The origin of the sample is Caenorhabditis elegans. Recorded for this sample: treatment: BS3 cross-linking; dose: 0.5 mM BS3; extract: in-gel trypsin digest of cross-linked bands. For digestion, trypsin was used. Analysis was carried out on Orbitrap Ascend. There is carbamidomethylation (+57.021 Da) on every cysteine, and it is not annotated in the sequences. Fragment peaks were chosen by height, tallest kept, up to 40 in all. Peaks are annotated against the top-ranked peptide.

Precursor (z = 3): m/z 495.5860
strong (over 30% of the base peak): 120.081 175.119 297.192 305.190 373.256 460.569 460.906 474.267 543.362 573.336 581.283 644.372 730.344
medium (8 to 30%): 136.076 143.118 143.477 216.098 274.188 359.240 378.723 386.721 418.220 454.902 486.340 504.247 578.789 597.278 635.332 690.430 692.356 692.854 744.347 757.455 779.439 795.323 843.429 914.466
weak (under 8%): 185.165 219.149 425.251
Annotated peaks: 175.119 y1+; 274.188 y2+; 373.256 y3+; 486.340 y4+; 543.362 y5+; 690.430 y6+; 578.789 y10++; 635.332 y11++; 692.356 y12++; 216.098 b2+; 795.323 b7+; 120.081 imm. F; 692.854 y12++ 13C
Proposed peptide: TNINNSEFGIVVR with a sodium ion in place of a proton (+21.982 Da); the site is not settled
Reliability: highly likely, 90%
From protein: Mitotic chromosome and X-chromosome-associated protein mix-1 (mix-1, Q09591)
Species: Caenorhabditis elegans